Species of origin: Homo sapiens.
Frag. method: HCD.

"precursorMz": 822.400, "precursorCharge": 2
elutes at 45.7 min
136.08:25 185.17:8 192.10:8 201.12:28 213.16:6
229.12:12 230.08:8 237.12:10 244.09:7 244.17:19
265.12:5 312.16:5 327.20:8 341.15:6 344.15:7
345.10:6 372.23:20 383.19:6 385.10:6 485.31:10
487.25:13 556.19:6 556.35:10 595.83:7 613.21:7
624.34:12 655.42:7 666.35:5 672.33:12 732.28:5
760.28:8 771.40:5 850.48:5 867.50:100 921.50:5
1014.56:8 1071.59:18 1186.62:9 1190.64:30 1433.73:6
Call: DLDNDGFPDVAIGAPK
Probability: 99%
Monoisotopic mass: 1642.7839 Da
Organism: Homo sapiens
Precursor neutral mass: 1642.785 Da
Order not shown by the fragments: D1-L2, P8-D9, G13-A14, P15-K16
Identified fragments:
201.12,a2
229.12,b2
230.08,int. DN
244.17,y2
312.16,int. PDV
344.15,b3
345.10,int. DND
372.23,y4
383.19,int. PDVA
485.31,y5
556.19,b5-NH3
556.35,y6
613.21,b6-NH3
655.42,y7
760.28,b7-NH3
867.50,y9
1014.56,y10
1071.59,y11
1186.62,y12